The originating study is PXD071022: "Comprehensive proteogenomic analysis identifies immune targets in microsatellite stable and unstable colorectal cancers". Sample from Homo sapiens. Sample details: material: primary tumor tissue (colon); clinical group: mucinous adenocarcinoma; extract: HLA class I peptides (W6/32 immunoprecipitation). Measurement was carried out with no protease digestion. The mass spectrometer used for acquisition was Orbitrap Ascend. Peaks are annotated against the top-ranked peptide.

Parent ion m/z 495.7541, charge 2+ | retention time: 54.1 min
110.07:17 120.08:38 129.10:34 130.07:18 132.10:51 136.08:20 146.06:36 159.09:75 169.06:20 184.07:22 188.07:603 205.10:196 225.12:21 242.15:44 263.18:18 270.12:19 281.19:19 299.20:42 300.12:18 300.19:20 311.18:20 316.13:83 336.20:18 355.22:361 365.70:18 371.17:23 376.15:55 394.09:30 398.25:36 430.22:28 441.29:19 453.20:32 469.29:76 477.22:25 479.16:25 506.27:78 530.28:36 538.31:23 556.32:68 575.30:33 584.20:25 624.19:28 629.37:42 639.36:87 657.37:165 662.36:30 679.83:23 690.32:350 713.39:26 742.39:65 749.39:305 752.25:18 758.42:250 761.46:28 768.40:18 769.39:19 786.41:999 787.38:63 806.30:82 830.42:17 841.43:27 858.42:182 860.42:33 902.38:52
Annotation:
- 159.09: immonium W
- 205.10: y1
- 316.13: y2-H2O
- 398.25: b3
- 441.29: a4
- 469.29: b4
- 538.31: b5-H2O
- 556.32: b5
- 629.37: a6
- 639.36: b6-H2O
- 657.37: b6
- 758.42: a7
- 768.40: b7-H2O
- 769.39: b7-NH3
- 786.41: b7
Rank 1: RQLASTEW
Probability: 0.98
Mods: none
Formula: C43H67N13O14
Monoisotopic mass: 989.4930 Da
Mass error: +0.6 ppm
Intensity explained: 40%
Bonds covered: 5 of 7
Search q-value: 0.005
Protein's organism: Homo sapiens
Residues whose order the peaks leave open: R1-L3